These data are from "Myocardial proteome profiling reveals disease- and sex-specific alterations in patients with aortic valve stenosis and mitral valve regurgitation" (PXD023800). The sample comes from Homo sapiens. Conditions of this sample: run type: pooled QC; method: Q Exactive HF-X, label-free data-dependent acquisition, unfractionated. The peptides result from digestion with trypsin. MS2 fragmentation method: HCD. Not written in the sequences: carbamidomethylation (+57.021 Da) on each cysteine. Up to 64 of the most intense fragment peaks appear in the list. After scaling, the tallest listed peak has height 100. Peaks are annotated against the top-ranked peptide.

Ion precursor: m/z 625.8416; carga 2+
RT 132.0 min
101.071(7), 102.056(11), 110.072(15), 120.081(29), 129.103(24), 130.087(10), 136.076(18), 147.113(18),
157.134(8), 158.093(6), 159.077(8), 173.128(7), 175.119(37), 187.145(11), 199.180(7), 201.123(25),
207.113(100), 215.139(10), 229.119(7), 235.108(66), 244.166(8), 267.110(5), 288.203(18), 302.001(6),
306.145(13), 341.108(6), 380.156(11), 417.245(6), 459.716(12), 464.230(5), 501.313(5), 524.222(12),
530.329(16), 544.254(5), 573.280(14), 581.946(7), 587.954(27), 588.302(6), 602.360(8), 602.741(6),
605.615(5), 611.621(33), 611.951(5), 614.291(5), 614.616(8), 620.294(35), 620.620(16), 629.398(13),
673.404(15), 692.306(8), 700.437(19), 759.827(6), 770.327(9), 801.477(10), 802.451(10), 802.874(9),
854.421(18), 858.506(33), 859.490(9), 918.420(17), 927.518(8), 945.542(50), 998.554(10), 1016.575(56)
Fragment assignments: y1 175.119; y2 288.203; y3 417.245; y4 530.329; y5 629.398; y6 700.437; y7 801.477; y8 858.506; y9 945.542; y10 1016.575; b2 235.108; b3 306.145; y1-NH3 158.093; y9-H2O 927.518; a2 207.113; int AS 159.077; immonium E 102.056; immonium F 120.081
Peptide: SFASGTAVLELR
Conf.: 99%
Could also be: none close
Modifications: none
Calculated monoisotopic mass: 1249.6667 Da
Mass error: +1.6 ppm
Cleavages seen: 10 of 11
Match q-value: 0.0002
Protein match: Titin (TTN, Q8WZ42)
Location: 9322-9333
Neutral mass: 1249.669 Da
Termini: one end was not made by the enzyme